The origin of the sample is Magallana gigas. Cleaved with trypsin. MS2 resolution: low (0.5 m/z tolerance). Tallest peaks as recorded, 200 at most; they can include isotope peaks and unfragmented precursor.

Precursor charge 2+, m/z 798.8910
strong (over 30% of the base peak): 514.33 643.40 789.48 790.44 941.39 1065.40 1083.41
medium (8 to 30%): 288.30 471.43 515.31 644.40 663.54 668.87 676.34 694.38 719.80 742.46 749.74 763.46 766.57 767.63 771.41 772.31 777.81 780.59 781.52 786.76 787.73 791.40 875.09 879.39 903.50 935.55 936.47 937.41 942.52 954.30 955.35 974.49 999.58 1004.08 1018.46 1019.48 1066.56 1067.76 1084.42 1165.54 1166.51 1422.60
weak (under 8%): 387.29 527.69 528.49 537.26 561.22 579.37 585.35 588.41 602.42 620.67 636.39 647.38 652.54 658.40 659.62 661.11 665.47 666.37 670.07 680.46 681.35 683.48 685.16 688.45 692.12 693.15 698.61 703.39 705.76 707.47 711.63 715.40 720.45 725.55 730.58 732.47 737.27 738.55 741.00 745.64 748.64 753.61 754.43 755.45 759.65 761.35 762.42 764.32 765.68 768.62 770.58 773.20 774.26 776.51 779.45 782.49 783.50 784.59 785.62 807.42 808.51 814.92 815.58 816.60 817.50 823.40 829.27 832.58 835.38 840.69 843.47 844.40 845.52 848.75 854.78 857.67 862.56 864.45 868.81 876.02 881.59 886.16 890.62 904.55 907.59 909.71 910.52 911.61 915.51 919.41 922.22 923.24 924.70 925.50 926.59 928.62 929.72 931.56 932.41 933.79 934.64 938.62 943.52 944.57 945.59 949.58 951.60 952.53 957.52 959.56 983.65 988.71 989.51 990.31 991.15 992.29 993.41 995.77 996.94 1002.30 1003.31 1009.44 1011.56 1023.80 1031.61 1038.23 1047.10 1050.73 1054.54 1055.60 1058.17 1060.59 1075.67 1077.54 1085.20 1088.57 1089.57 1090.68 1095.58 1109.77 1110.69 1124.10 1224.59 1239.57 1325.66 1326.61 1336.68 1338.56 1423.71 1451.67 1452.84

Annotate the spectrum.
288.30 is y2+ +IR, 514.33 is y4+ +PE, 643.40 is y5+ +E, 790.44 is y6+ +F, 903.50 is y7+ +L, 1018.46 is y8+ +D, 1165.54 is y9+ +F, 1325.66 is y10+ +C(+57.02), 663.54 is y10++, 719.80 is y11++ +L, 694.38 is b6+, 807.42 is b7+ +L, 954.30 is b8+ +F, 1083.41 is b9+ +E, 1422.60 is b12+ +PEI, 772.31 is y6-H2O+, 561.22 is b5-H2O+, 676.34 is b6-H2O+, 936.47 is b8-H2O+, 1065.40 is b9-H2O+, 515.31 is y4+ isotope, 644.40 is y5+ isotope, 773.20 is y6-H2O+ isotope, 791.40 is y6+ isotope, 904.55 is y7+ isotope, 937.41 is b8-H2O+ isotope, 955.35 is b8+ isotope, 1019.48 is y8+ isotope, 1066.56 is b9-H2O+ isotope, 1084.42 is b9+ isotope, 1166.51 is y9+ isotope, 1326.61 is y10+ isotope, 1423.71 is b12+ isotope

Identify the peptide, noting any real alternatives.
  GTLC(+57.02)FDLFEPEIR [very strong, 99%]

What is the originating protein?
Signal peptidase complex subunit 2 (A0A8W8ITS6), residues 177 to 189; number of other genes with the same peptide: 3.

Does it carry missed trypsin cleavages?
The peptide contains none.

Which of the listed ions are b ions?
b6, b7, b8, b9 and b12.